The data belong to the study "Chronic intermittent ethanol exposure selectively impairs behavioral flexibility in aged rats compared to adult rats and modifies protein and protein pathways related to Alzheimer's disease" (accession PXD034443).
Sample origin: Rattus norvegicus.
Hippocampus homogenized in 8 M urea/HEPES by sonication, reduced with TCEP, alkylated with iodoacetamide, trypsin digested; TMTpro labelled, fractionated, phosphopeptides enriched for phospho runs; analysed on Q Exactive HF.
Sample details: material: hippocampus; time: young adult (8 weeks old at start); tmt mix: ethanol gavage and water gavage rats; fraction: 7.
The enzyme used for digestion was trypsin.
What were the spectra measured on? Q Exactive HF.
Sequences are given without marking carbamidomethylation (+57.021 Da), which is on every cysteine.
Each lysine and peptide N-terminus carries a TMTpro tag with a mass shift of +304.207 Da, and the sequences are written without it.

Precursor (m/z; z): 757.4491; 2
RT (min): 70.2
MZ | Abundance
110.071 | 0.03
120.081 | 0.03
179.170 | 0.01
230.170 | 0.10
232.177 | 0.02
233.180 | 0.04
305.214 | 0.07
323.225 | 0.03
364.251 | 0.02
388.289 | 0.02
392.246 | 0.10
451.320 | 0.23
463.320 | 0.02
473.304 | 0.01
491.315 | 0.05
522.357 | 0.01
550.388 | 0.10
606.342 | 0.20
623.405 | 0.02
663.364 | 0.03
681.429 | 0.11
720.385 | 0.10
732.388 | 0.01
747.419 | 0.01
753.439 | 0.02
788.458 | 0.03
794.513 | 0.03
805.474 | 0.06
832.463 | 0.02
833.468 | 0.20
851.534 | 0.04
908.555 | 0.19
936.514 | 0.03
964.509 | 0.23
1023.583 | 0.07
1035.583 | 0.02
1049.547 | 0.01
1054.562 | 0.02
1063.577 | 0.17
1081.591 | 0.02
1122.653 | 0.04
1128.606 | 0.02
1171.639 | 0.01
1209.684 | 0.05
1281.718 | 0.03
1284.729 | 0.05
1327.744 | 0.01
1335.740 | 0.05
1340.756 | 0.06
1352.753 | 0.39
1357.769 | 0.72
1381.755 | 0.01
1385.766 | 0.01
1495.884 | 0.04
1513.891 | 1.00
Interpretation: SVDGGLMVK, 99%
Modifications: only the fixed ones
Chemical formula: C54[13C]14H118N12[15N]4O19S
Explained intensity: 62%
Observed mass: 1512.884 Da
Order taken from the database: none
Fragment matches:
1513.891,p
451.320,y1
964.509,b7
833.468,b6
606.342,b3
908.555,y6
1063.577,b8
681.429,y3
550.388,y2
392.246,b1
720.385,b5
1023.583,y7
305.214,whole tag
805.474,a6
491.315,b2
851.534,y5
1122.653,y8
794.513,y4
663.364,b4
936.514,a7
1035.583,a8
463.320,a2
364.251,a1
473.304,b2-H2O